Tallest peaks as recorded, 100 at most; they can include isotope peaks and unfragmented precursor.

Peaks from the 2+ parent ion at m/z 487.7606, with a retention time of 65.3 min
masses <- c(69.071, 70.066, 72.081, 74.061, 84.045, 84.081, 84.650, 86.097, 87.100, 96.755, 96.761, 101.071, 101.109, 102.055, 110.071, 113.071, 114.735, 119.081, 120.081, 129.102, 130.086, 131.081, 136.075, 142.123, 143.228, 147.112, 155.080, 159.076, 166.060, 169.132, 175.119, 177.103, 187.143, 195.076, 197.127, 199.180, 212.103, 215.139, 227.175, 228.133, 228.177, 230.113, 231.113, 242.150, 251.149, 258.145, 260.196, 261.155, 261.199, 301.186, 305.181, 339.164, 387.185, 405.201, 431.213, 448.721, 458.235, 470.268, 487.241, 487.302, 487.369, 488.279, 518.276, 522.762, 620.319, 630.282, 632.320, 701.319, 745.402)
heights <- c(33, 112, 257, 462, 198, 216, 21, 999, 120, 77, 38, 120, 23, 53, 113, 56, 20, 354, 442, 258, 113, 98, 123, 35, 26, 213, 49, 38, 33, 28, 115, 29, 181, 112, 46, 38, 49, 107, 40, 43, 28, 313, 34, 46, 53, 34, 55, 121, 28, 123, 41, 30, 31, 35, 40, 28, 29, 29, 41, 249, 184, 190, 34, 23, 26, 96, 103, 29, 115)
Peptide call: TQINIEEK
Match probability: 99%
Not ruled out: none close
Modified residues: none; Mass error: -1.4 ppm; Share of listed intensity explained: 45%; Protein match: Uncharacterized protein (TRIADDRAFT_64182, B3S4P9); Position in protein: 380-387; Measured neutral mass: 973.507 Da
Interpreted peaks:
74.06 → a1+
84.05 → immonium E-H2O
84.08 → immonium K-NH3
86.10 → immonium L/I
87.10 → immonium L/I iso1
101.07 → immonium Q
102.06 → immonium E
129.10 → y1-H2O+
130.09 → y1-NH3+
147.11 → y1+
212.10 → b2-H2O+
230.11 → b2+
258.15 → y2-H2O+
387.19 → y3-H2O+
405.20 → y3+
518.28 → y4+
632.32 → y5+
745.40 → y6+

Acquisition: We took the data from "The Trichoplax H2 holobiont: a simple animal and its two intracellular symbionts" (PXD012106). This sample is of Trichoplax sp. H2 origin. Digestion protease: trypsin. Fragmentation was carried out by HCD, with Q Exactive as the instrument.